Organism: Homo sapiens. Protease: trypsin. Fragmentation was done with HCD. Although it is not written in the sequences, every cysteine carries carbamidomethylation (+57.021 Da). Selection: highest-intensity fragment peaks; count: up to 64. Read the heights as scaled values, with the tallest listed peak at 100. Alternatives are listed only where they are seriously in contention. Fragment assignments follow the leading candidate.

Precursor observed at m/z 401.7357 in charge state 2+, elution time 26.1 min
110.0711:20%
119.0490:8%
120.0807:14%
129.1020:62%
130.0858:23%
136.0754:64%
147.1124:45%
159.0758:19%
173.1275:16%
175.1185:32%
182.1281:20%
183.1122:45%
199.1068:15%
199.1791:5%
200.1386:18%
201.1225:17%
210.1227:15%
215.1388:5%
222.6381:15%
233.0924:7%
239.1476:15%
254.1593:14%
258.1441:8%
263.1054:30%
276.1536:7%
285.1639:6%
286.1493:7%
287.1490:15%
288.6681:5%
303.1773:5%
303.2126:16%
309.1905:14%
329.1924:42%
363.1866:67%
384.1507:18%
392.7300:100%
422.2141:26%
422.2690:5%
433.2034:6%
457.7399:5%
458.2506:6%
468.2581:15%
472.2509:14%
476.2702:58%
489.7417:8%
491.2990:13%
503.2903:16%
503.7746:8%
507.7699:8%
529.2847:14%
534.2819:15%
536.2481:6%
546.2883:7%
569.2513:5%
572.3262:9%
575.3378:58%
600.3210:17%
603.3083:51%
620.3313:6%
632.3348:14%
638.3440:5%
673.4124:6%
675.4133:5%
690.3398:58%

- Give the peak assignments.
  129.10 = y1-H2O, 130.09 = y1-NH3, 147.11 = y1, 200.14 = a2, 210.12 = b2-H2O, 258.14 = y2-H2O, 276.15 = y2, 309.19 = b3-H2O, 329.19 = y6-NH3^2, 363.19 = y3, 392.73 = parent-H2O^2, 476.27 = y4, 575.34 = y5, 638.34 = b6-H2O

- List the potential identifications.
  QVVLSEK (99%)

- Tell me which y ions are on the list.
  y1, y2, y3, y4 and y5.